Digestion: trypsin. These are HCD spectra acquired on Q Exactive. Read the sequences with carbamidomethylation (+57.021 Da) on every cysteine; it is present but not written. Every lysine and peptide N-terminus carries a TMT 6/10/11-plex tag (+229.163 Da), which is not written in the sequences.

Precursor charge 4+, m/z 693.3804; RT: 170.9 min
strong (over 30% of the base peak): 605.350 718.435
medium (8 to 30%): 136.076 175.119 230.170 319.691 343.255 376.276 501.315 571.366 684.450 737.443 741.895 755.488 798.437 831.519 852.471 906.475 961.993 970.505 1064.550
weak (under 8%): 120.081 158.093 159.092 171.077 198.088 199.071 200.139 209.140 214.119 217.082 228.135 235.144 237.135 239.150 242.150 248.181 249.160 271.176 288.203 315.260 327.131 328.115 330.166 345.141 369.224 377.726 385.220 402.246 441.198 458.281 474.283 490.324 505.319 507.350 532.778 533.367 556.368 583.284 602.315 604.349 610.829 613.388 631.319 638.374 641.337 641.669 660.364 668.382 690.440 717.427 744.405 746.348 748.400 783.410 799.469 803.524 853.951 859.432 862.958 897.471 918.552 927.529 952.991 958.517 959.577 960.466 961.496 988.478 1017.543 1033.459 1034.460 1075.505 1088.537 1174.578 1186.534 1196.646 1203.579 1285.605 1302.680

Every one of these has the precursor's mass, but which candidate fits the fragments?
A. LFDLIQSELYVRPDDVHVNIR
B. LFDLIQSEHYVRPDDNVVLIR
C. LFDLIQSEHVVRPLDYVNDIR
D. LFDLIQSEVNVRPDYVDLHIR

Pick A, LFDLIQSELYVRPDDVHVNIR. Matched b and y ions stand at 25 for A, 12 for B, 12 for C and 12 for D.

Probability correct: 0.99
Annotation: 175.119 = y1, 288.203 = y2, 402.246 = y3, 501.315 = y4, 638.374 = y5, 319.691 = y5^2+, 737.443 = y6, 369.224 = y6^2+, 852.471 = y7, 1064.550 = y9, 532.778 = y9^2+, 610.829 = y10^2+, 660.364 = y11^2+, 741.895 = y12^2+, 798.437 = y13^2+, 862.958 = y14^2+, 906.475 = y15^2+, 970.505 = y16^2+, 343.255 = b1, 490.324 = b2, 605.350 = b3, 718.435 = b4, 831.519 = b5, 959.577 = b6, 1017.543 = b15^2+, 158.093 = y1-NH3, 271.176 = y2-NH3, 385.220 = y3-NH3, 602.315 = y10-NH3^2+, 853.951 = y14-H2O^2+, 897.471 = y15-H2O^2+, 961.496 = y16-H2O^2+, 961.993 = y16-NH3^2+, 315.260 = a1, 690.440 = a4, 803.524 = a5, 199.071 = SE-H2O internal, 200.139 = NI-CO internal, 209.140 = VH-CO internal, 214.119 = VN internal, 217.082 = SE internal, 228.135 = NI internal, 237.135 = VH internal, 242.150 = IQ internal, 327.131 = QSE-H2O internal, 328.115 = PDD internal, 330.166 = SEL internal, 345.141 = QSE internal, 120.081 = immonium F, 136.076 = immonium Y, 230.170 = cleaved tag